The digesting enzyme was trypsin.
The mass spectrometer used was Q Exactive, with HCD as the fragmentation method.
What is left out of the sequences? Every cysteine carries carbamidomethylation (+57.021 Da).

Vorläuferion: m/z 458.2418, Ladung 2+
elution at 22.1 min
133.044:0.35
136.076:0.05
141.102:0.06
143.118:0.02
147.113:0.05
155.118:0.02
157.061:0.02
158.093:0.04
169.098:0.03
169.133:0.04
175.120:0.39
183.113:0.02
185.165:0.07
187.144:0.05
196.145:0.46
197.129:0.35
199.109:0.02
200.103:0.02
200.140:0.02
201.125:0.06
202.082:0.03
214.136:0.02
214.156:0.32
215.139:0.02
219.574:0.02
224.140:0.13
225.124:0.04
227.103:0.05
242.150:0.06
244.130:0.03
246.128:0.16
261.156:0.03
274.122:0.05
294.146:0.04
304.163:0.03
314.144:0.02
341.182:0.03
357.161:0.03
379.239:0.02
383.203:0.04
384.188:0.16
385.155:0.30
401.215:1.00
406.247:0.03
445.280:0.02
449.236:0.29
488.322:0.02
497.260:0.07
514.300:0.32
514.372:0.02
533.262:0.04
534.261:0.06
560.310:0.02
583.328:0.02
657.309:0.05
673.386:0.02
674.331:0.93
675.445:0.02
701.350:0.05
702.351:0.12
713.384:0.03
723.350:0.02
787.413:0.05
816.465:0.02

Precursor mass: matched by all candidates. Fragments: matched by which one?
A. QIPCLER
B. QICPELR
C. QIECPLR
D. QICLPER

Option D: QICLPER. Matched b and y ion counts: 5 for A, 5 for B, 4 for C and 7 for D.

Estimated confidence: almost certain, 99%
What each peak is:
y1 175.12
y2 304.16
y3 401.22
y4 514.30
y5 674.33
y6 787.41
b2 242.15
y1-NH3 158.09
y3-H2O 383.20
y3-NH3 384.19
y5-NH3 657.31
b2-H2O 224.14
b2-NH3 225.12
b3-NH3 385.16
b4-H2O 497.26
b6-H2O 723.35
a2 214.16
p-H2O^2+ 449.24
PE-CO internal 199.11
PE internal 227.10
IC-CO internal 246.13
IC internal 274.12
imm. C(cam) 133.04